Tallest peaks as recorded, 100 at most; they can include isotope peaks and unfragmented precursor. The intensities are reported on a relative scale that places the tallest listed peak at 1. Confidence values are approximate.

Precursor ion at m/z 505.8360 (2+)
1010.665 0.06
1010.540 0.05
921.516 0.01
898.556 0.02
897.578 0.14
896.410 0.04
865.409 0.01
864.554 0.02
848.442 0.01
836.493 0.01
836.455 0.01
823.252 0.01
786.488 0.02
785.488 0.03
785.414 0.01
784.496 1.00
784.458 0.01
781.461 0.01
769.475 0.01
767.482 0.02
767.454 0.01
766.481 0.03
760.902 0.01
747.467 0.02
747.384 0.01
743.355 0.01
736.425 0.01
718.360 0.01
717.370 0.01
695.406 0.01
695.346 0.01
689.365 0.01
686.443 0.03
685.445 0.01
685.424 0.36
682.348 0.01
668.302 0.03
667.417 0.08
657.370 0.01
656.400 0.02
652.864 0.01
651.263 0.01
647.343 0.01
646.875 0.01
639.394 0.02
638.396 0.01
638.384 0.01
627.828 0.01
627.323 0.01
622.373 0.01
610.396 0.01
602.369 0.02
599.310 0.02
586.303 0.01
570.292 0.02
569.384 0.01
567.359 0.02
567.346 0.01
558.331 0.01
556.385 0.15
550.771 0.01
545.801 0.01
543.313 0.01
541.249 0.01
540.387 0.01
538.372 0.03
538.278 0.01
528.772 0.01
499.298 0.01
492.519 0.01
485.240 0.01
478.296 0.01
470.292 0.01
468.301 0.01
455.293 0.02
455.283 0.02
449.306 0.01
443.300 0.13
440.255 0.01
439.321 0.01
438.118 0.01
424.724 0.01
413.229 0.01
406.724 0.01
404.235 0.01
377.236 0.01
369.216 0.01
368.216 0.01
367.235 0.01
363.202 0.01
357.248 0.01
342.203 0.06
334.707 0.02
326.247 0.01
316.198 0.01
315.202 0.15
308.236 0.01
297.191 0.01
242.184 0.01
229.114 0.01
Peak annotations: 297.191: y3-H2O | 308.236: b3-H2O | 315.202: y3 | 326.247: b3 | 334.707: y6-NH3++ | 342.203: internal IVE | 443.300: y4 | 455.283: b4 | 556.385: y5 | 667.417: y6-H2O | 685.424: y6 | 766.481: y7-H2O | 767.454: y7-NH3 | 767.482: y7-H2O iso1 | 784.496: y7 | 864.554: b8 | 897.578: y8 | 1010.665: prec
Suggested sequence: LIVEIKPAK
Confidence: 0.99
Modifications: none | Molecular formula: C48H87N11O12 | Intensity explained: 69% | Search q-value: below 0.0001 | Order not fixed by the main ion series: P7-A8

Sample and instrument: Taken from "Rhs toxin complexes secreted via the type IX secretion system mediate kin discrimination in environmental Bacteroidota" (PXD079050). The material is from Chryseobacterium nematophagum. Experimental condition: material: culture supernatant (secreted proteins); time: overnight culture; extract: TCA precipitation. Proteolysis was carried out with trypsin. Which instrument? timsTOF HT.